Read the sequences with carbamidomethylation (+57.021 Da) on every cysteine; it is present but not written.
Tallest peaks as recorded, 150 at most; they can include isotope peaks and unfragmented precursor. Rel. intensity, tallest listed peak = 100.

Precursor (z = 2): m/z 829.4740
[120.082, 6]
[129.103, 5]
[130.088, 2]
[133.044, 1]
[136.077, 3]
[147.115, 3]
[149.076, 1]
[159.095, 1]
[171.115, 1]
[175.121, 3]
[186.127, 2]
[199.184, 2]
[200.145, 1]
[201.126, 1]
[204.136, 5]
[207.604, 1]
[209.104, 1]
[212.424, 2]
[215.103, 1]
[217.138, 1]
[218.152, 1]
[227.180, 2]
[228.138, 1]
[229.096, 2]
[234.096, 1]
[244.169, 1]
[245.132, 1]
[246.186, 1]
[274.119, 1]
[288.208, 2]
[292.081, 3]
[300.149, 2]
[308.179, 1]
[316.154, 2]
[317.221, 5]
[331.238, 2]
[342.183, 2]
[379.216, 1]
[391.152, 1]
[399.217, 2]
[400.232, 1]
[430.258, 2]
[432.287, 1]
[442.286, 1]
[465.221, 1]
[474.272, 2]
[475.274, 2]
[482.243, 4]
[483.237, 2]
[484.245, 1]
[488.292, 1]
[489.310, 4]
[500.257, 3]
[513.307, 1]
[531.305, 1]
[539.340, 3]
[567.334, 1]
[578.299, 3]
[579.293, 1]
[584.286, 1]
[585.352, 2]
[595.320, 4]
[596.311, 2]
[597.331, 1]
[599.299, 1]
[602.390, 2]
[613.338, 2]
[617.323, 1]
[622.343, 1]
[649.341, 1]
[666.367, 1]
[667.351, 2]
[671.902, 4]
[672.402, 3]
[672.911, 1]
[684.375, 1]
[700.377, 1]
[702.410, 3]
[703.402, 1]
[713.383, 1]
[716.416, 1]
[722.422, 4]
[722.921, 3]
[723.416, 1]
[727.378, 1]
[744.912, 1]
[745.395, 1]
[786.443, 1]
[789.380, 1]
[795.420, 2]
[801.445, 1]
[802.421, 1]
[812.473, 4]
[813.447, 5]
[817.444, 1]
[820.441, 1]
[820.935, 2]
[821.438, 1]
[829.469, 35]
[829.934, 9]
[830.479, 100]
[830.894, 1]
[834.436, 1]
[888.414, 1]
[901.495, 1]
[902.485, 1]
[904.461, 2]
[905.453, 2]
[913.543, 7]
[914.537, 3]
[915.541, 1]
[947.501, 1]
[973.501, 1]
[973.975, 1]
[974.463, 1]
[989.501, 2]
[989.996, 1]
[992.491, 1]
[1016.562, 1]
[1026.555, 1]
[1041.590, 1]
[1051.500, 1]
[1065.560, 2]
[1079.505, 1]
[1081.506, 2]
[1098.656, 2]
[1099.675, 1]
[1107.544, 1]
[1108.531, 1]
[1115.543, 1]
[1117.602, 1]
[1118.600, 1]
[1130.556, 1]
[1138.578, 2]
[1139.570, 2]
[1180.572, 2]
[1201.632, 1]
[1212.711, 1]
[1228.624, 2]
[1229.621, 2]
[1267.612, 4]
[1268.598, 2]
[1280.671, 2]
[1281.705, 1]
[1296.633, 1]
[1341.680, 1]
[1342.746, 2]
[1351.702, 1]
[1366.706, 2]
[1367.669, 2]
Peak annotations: 829.469 is precursor(2+), 913.543 is y_9, 120.082 is Imm-F, 317.221 is y_3, 204.136 is y_2, 129.103 is y_1-18, 671.902 is y_13(2+), 722.422 is y_14(2+), 147.115 is y_1, 722.921 is y_14(2+)+i, 672.402 is y_13(2+)+i, 1228.624 is b_12, 1098.656 is y_11, 130.088 is y_1-17, 1229.621 is b_12+i, 820.935 is precursor-17(2+), 316.154 is b_3, 186.127 is y_2-18, 1115.543 is b_11, 745.395 is b_7, 821.438 is precursor-17(2+)+i, 723.416 is y_14(2+)+2i, 484.245 is internal-PSDAL, 215.103 is b_2, 400.232 is y_8-17(2+), 597.331 is internal-PSDALI, 599.299 is b_6-18, 727.378 is b_7-18
Leading candidate: VDTPFGKPSDALILGK
How sure: almost certain
Other possibilities: -
Elemental formula: C76H124N18O23
Error: +14.9 ppm
Protein: S-methyl-5'-thioadenosine phosphorylase (MTAP, Q13126)
Location: 34-49
Organism: Homo sapiens
Specificity: one end was not made by the enzyme
Stretches of unproven order: V1-D2, P4-F5, G6-K7, P8-A11

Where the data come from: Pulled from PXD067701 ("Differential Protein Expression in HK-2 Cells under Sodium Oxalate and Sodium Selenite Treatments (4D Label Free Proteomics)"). Species sampled: Homo sapiens. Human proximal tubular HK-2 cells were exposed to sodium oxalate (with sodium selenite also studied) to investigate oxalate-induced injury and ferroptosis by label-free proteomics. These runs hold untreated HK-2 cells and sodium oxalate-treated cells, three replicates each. Cleavage enzyme: trypsin. Spectra were acquired by HCD fragmentation; the instrument was Q Exactive.